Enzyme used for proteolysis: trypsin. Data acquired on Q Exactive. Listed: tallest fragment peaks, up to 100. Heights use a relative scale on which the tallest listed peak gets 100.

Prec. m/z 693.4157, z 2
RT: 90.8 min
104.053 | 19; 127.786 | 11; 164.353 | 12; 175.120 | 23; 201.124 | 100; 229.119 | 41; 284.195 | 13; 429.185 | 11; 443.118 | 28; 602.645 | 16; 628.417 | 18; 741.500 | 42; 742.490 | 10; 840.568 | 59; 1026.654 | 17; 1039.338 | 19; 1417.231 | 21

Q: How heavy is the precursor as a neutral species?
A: Multiplying (m/z − 1.00728) by 2 gives a neutral mass of 1384.817 Da.

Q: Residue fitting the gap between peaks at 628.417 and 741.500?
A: The interval measures 113.083 and matches leucine or isoleucine (L/I), residue mass 113.084.

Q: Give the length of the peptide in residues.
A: It contains 13 residues.

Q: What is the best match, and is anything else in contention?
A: DIMSVVLVIAVAR (99%)

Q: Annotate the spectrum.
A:
175.12  y1
628.42  y6
741.50  y7
840.57  y8
229.12  b2
429.19  b4-H2O
201.12  a2
284.20  internal VIA
104.05  M immonium

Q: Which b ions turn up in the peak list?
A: b2.

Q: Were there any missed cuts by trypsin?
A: Zero.

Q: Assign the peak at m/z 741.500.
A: The identity of the m/z 741.500 peak is y7: the last 7 residues (LVIAVAR), charge 1+.